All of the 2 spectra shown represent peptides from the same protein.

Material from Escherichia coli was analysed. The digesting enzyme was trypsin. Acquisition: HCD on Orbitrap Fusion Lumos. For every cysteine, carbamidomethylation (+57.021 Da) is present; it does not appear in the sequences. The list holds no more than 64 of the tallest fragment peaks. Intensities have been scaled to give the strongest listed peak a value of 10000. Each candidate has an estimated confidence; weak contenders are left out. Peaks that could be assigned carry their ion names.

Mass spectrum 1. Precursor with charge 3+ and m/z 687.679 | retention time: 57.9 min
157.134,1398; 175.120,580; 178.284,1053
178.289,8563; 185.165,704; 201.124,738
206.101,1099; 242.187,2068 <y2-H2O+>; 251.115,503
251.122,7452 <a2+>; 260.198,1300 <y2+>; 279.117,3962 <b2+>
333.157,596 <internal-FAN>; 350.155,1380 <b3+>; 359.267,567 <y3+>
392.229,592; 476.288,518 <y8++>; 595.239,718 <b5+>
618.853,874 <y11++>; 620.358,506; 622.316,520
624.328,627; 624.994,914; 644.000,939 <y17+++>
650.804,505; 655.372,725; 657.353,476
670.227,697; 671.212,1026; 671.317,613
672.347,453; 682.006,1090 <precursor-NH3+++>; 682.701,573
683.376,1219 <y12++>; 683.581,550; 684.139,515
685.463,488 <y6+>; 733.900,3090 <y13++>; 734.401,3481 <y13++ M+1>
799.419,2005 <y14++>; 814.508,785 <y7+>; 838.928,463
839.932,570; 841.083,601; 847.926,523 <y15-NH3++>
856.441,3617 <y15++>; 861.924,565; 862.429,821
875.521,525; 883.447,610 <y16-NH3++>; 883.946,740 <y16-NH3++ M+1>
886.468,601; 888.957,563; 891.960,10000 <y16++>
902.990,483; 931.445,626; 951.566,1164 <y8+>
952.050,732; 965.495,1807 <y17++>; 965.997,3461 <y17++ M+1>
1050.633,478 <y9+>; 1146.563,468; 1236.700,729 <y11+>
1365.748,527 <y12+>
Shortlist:
1. MFANMTEGEVHEVNIVLK	very strong, 99%

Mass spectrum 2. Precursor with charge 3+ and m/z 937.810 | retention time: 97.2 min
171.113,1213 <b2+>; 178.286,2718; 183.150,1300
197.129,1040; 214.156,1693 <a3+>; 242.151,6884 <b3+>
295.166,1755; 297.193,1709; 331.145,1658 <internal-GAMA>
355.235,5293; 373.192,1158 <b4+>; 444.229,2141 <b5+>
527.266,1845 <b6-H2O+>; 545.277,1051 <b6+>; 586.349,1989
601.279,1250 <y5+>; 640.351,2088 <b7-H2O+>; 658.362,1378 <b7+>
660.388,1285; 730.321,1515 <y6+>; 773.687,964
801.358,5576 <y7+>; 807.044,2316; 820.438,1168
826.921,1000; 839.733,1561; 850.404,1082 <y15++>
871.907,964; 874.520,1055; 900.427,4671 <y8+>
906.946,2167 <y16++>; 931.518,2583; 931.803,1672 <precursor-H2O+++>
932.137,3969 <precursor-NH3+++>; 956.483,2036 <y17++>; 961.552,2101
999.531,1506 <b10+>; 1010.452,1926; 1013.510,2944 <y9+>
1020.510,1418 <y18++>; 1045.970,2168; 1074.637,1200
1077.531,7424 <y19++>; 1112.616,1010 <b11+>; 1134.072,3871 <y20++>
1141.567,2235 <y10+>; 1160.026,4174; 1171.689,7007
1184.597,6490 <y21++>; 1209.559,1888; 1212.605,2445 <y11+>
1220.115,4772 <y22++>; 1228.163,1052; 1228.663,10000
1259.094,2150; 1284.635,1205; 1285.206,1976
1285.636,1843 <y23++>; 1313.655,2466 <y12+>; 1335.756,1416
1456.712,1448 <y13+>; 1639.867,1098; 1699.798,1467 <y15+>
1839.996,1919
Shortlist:
1. LGAMATINQVIDQE[Methyl]TAQLVAEEMGHK	strong, 85%

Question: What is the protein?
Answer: Translation initiation factor IF-2 (infB, P0A706).

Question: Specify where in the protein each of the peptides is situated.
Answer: LGAMATINQVIDQETAQLVAEEMGHK (339-364), MFANMTEGEVHEVNIVLK (677-694).

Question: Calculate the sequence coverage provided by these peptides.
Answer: 5% of the protein: 44 of 890 residues.